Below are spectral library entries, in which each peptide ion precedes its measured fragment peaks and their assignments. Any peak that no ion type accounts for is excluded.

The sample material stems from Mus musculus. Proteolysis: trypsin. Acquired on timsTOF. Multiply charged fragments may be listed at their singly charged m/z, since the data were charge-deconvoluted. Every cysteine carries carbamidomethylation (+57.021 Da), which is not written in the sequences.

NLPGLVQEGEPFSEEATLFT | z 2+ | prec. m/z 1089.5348
155.082 32 int PG
200.140 62 a2
215.140 23 int TL
228.135 43 b2
233.165 24 int LF-CO
249.124 27 y2-H2O
261.158 18 int LF
266.113 25 int GEP-H2O
267.135 45 y2
268.166 48 int LPG
284.125 17 int GEP
346.126 19 int SEE
362.208 20 y3-H2O
367.235 50 int PGLV
461.204 24 int EPFS
478.266 17 b5-NH3
495.294 52 b5
590.248 44 int PFSEE
594.363 53 b6
624.338 35 int PGLVQE
661.286 26 int PFSEEA
722.424 16 b7
851.458 24 b8
1037.530 100 b10
1270.592 29 y11
1281.652 18 b12
1780.843 18 b17-H2O
Confidence in the match: secure, 99%